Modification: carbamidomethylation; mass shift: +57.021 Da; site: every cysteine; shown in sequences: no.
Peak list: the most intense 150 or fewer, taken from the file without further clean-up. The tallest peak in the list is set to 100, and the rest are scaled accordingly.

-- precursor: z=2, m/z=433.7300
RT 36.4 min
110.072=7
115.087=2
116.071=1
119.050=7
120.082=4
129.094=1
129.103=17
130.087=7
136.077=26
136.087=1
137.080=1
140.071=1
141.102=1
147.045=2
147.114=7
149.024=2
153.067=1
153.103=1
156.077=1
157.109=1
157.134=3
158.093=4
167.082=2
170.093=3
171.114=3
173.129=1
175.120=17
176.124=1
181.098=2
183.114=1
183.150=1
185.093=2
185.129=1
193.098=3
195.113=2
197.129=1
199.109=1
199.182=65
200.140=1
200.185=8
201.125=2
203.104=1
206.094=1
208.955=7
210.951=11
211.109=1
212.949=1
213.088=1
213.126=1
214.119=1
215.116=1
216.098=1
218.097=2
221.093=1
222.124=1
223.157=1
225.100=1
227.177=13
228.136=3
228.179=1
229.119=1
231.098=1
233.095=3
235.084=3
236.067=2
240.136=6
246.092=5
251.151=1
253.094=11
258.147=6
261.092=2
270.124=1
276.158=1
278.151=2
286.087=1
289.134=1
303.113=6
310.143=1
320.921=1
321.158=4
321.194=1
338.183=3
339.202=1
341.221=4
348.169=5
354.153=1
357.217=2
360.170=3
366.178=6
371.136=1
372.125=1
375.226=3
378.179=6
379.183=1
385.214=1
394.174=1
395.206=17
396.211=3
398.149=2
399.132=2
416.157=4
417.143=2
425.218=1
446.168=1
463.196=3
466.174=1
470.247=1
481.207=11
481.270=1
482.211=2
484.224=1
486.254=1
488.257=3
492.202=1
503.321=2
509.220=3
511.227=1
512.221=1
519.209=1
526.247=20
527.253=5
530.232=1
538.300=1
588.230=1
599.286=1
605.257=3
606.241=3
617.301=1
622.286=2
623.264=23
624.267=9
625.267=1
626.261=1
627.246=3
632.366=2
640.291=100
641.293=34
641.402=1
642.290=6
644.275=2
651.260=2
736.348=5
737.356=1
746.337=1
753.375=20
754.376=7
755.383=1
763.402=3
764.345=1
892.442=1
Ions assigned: y1+ 175.120 | y2+ 338.183 | y3+ 395.206 | y4+ 526.247 | y5+ 640.291 | y6+ 753.375 | b2+ 227.177 | b3+ 341.221 | y1-H2O+ 157.109 | y1-NH3+ 158.093 | y2-NH3+ 321.158 | y3-NH3+ 378.179 | y4-NH3+ 509.220 | y5-NH3+ 623.264 | y6-NH3+ 736.348 | a2+ 199.182 | p-NH3++ 425.218 | internal GY-CO 193.098 | internal LN-CO 200.140 | internal NM-CO 218.097 | internal GY 221.093 | internal LN 228.136 | internal NM 246.092 | internal NMG 303.113 | Imm-Y 136.077 | Imm-Y iso1 137.080 | y1+ iso1 176.124 | a2+ iso1 200.185 | b2+ iso1 228.179 | y3-NH3+ iso1 379.183 | y3+ iso1 396.211 | y4+ iso1 527.253 | y5-NH3+ iso1 624.267 | y5-NH3+ iso2 625.267 | y5+ iso1 641.293 | y6-NH3+ iso1 737.356 | y6+ iso1 754.376 | y6+ iso2 755.383
Sequence: LLNMGYR - 90%
PTMs: none | Elemental formula: C38H63N11O10S | Error: -3.0 ppm | Matched intensity: 63% | Bonds covered: 6 of 6 | Protein's organism: Homo sapiens | Measured neutral mass: 865.445 Da

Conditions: The biological material was derived from Homo sapiens. Fragmentation: HCD.